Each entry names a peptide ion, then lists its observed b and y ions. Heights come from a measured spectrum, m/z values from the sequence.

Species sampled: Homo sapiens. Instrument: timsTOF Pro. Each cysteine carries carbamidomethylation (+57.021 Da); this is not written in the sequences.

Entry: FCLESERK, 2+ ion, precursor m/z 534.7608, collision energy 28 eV
303.214 83 y2
308.106 60 b2
432.257 67 y3
519.289 52 y4
648.331 45 y5
761.415 100 y6
921.446 56 y7

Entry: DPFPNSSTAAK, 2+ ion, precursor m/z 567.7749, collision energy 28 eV
213.087 70 b2
289.187 39 y3
360.155 29 b3
390.235 30 y4
678.342 40 y7
775.394 100 y8
917.400 28 b9
922.463 48 y9

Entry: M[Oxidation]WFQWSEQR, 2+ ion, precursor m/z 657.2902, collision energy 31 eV
303.178 11 y2
334.122 22 b2
432.220 50 y3
481.190 67 b3
519.252 28 y4
705.331 100 y5
795.328 14 b5
833.390 35 y6
882.360 47 b6
980.458 54 y7
1166.538 30 y8

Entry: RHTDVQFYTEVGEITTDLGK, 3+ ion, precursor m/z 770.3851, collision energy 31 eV
204.134 61 y2
294.167 47 b2
317.218 42 y3
369.188 52 b6++
432.245 53 y4
442.722 61 b7++
510.242 61 b4
516.782 61 y10++
524.254 80 b8++
533.293 79 y5
574.778 75 b9++
581.304 71 y11++
609.310 34 b5
631.827 50 y12++
634.341 58 y6
639.299 83 b10++
688.833 100 b11++
713.359 45 y13++
717.344 50 b12++
737.369 50 b6
747.425 34 y7
781.865 59 b13++
786.893 54 y14++
838.407 45 b14++
876.467 42 y8
884.437 61 b7
888.931 57 b15++
933.489 87 y9
996.969 77 b17++
1008.494 40 y18++
1032.557 24 y10
1047.501 40 b8
1053.510 55 b18++
1148.548 35 b9
1161.600 37 y11
1262.647 44 y12
1277.591 36 b10
1433.681 56 b12

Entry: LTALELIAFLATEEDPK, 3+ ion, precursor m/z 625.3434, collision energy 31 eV
528.303 100 b5
641.387 79 b6
718.325 80 y6
754.471 73 b7
789.362 51 y7
825.508 8 b8
902.447 46 y8

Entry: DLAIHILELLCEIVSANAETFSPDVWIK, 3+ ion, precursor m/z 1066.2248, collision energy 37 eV
260.197 85 y2
446.276 78 y3
660.372 54 y5
663.382 75 b6
703.851 76 y12++
710.879 100 b12++
739.370 49 y13++
757.424 74 y6
776.466 52 b7
782.886 55 y14++
816.955 99 b14++
832.420 77 y15++
844.456 65 y7
860.471 45 b15++
953.011 60 b17++
988.530 61 b18++
991.525 33 y8
1018.593 38 b9
1053.051 59 b19++
1092.572 41 y9
1103.575 43 b20++
1131.677 77 b10
1177.109 25 b21++
1220.625 31 b22++

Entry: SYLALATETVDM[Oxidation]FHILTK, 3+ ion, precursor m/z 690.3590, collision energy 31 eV
364.187 89 b3
560.297 100 y9++
611.388 35 y5
675.342 90 y11++
725.866 73 y12++
761.385 85 y13++
817.927 77 y14++
853.445 73 y15++
905.491 17 y7
991.519 47 y17++
1020.518 33 y8

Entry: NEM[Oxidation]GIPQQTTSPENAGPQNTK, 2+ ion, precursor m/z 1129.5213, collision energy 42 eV
391.128 100 b3
448.150 41 b4
561.234 23 b5
644.336 33 y6
1055.512 42 y10
1203.531 27 b11
1344.639 4 y13

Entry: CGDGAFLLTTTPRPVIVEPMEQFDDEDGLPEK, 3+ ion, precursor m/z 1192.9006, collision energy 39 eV
333.086 90 b3
373.208 70 y3
461.145 19 b5
608.213 46 b6
658.341 35 y6
695.843 100 b13++
721.297 68 b7
834.381 61 b8
889.875 90 y15++
899.980 70 b17++
1017.437 62 y9
1078.548 58 b20++
1280.632 60 b23++
1680.321 7 y30++

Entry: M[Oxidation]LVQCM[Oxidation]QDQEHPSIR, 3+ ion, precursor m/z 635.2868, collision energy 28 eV
261.127 38 b2
305.177 61 y5++
360.195 56 b3
375.235 41 y3
433.728 46 y7++
472.288 69 y4
488.254 20 b4
555.270 62 y9++
609.347 19 y5
648.284 42 b5
708.803 100 y11++
765.313 5 b12++
772.833 71 y12++
822.367 24 y13++
866.448 48 y7
878.909 30 y14++

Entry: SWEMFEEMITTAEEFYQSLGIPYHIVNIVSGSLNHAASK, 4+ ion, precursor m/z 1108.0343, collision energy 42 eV
274.119 86 b2
403.161 100 b3
414.222 56 y8++
513.278 39 y5
534.202 42 b4
627.321 25 y6
681.270 25 b5
740.405 29 y7
755.423 58 y15++
810.313 21 b6
884.458 19 y9
939.355 39 b7
954.010 44 y18++
971.490 22 y10
1010.552 9 y19++
1039.063 27 y20++
1070.396 25 b8
1095.605 40 y21++
1139.121 23 y22++
1183.480 20 b9
1183.643 39 y12
1203.150 42 y23++
1284.527 19 b10
1284.682 21 y24++
1456.612 8 b12
1487.259 32 y27++

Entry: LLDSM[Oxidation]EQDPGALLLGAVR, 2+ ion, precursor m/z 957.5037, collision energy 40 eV
515.330 89 y5
576.270 43 b5
705.312 46 b6
966.609 100 y10
1209.695 96 y12
1640.820 63 b16